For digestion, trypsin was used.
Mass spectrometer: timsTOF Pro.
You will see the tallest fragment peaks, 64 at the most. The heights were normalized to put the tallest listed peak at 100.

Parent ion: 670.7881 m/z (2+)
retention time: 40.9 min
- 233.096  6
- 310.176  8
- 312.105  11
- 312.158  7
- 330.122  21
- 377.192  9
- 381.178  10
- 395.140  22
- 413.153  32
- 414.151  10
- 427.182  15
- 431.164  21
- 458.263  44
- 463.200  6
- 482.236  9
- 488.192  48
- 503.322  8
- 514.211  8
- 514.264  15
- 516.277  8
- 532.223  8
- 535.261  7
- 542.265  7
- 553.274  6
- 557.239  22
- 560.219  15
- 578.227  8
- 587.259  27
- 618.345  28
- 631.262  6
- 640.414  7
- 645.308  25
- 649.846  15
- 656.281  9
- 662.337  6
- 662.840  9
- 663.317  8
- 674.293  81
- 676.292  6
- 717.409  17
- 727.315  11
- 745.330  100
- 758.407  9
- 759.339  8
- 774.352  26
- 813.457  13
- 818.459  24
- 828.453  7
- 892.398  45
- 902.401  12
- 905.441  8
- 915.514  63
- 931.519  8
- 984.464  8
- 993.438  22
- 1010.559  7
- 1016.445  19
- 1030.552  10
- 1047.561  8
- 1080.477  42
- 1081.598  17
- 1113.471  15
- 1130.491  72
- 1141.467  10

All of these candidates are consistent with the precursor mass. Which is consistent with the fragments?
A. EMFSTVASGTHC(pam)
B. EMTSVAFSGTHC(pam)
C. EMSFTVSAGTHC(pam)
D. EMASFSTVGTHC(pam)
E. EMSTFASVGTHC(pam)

Result: E, EMSTFASVGTHC(pam). Ion matches (b and y): 5 for A, 5 for B, 6 for C, 5 for D and 8 for E.

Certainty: 99%
Annotation: y2 330.122 | y4 488.192 | y5 587.259 | y6 674.293 | y7 745.330 | y8 892.398 | y9 993.438 | y10 1080.477 | y6-H2O 656.281 | y7-H2O 727.315 | b5-H2O 578.227 | b11-H2O 1130.491 | a2 233.096